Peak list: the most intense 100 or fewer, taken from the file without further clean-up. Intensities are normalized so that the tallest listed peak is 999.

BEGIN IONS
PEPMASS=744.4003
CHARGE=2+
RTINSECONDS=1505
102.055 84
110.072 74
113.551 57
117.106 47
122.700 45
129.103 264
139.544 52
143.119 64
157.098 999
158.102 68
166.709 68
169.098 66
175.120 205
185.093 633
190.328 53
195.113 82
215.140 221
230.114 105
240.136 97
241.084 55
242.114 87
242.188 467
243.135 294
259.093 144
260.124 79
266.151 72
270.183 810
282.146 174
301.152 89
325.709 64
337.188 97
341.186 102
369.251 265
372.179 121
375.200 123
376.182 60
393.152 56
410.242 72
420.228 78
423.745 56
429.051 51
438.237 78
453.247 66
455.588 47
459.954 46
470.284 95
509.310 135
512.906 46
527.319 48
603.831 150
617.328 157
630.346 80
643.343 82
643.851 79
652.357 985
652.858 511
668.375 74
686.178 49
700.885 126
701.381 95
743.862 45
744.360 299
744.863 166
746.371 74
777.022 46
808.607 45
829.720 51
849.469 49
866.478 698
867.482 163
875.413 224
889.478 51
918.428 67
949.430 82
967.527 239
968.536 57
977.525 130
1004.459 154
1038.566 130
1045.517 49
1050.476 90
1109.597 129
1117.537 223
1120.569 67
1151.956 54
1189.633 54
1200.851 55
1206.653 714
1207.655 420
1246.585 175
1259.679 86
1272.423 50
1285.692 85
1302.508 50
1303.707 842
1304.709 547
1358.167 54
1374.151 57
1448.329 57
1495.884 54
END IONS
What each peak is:
ion	m/z
y1+	175.120
y6+	668.375
y8+	866.478
y9+	967.527
y10+	1038.566
y11+	1109.597
y12+	1206.653
y12++	603.831
y13+	1303.707
y13++	652.357
y14++	700.885
b2+	185.093
b3+	282.146
y4-NH3+	453.247
y12-NH3+	1189.633
y13-H2O+	1285.692
a2+	157.098
internal PA	169.098
internal PP	195.113
internal PAA	240.136
internal PPA	266.151
internal PPAA	337.188
internal PAAT	341.186
internal PPAAT	438.237
a2+ iso1	158.102
y13++ iso1	652.858
y14++ iso1	701.381
y8+ iso1	867.482
y9+ iso1	968.536
y12+ iso1	1207.655
y13+ iso1	1304.709
Best match: SPPPAATPTPTPPTR (99%)
Explained intensity: 54% | Backbone bonds with an ion: 9 of 14 | From protein: Epsin-1 (EPN1, Q9Y6I3) | Taxon: Homo sapiens | Neutral mass: 1486.786 Da | Residues the ladder does not order: P8-T9, P10-T14

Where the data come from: The sample originates from Homo sapiens. Peptides were fragmented with HCD.